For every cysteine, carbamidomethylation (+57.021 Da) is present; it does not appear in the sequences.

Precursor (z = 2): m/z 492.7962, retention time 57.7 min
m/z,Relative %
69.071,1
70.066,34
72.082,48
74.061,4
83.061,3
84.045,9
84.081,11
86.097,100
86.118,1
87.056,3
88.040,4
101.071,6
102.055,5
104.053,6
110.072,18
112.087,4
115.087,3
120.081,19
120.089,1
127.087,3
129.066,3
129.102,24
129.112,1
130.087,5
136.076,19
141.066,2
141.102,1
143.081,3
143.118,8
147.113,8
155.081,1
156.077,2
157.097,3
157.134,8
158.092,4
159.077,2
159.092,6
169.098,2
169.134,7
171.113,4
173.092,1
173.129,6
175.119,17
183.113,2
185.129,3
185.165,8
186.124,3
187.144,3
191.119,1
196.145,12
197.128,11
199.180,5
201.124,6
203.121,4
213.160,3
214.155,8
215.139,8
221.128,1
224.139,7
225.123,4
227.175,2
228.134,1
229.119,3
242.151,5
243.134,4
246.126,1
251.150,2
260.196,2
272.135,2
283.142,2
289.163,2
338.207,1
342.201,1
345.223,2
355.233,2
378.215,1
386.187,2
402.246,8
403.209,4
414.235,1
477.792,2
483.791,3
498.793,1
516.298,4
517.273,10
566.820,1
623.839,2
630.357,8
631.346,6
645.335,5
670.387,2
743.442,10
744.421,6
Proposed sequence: QLLLDINR
Est. probability: 0.99
PTMs: none
Calculated monoisotopic mass: 983.5764 Da
Precursor mass error: +1.5 ppm
Protein: 3-deoxy-7-phosphoheptulonate synthase (PANT1444_LOCUS5428, A0A7S0E8X8)
Residues: 161-168
Organism: Phaeocystis antarctica
Precursor neutral mass: 983.578 Da
Stretches of unproven order: Q1-L2
Explained peaks: 84.045 [imm. Q-NH3], 86.097 [imm. L/I], 87.056 [imm. N], 88.040 [imm. D], 101.071 [a1], 112.087 [imm. R-NH3], 129.112 [imm. R], 158.092 [y1-NH3], 175.119 [y1], 214.155 [a2], 224.139 [b2-H2O], 225.123 [b2-NH3], 242.151 [b2], 272.135 [y2-NH3], 289.163 [y2], 338.207 [b3-NH3], 342.201 [int LLD], 355.233 [b3], 402.246 [y3], 483.791 [p-H2O(2+)], 517.273 [y4], 630.357 [y5], 743.442 [y6]

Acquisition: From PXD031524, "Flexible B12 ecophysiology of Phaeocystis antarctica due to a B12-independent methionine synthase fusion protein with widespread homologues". Organism of origin: Phaeocystis antarctica. Peptides were generated by digestion with trypsin. The spectra were recorded on Q Exactive.